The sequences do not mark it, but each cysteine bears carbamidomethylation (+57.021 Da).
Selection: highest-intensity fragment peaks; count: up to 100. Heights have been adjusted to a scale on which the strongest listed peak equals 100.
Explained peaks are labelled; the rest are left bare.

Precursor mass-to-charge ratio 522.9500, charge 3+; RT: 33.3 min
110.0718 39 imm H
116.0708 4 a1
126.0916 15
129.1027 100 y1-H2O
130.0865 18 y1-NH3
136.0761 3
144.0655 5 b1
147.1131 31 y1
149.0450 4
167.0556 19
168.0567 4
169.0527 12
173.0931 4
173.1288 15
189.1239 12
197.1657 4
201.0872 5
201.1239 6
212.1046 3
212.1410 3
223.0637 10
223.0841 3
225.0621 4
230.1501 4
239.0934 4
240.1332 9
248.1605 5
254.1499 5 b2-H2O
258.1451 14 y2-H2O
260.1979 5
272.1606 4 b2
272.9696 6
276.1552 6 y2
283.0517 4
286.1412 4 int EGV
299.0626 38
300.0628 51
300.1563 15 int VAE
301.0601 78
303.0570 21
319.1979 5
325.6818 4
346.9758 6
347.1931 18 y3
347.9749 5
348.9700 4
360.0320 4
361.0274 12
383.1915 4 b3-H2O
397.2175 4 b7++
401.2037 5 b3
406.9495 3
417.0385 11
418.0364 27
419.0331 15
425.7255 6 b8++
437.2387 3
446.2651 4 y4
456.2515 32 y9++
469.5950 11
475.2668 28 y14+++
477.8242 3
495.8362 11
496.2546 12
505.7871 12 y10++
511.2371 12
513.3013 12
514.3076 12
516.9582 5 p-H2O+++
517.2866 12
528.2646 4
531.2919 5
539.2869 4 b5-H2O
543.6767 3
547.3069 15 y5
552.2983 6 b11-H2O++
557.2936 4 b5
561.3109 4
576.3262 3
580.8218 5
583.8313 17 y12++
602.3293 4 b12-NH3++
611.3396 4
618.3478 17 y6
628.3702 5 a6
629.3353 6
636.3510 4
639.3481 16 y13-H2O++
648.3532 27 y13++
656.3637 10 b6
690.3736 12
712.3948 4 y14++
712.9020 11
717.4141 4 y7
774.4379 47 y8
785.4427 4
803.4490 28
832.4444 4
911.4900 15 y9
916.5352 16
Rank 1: (+42.01)-TKEGVVHGVATVAEK (prob. 0.90)
Precursor mass error: -8.4 ppm | Cleavages seen: 13 of 14 | Source protein: Alpha-synuclein (SNCA, P37840) | Location: 44-58 | Taxon: Homo sapiens | Residues the ladder does not order: G4-V5

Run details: Organism(s): Homo sapiens. The digest was prepared with trypsin. Fragmentation type: HCD.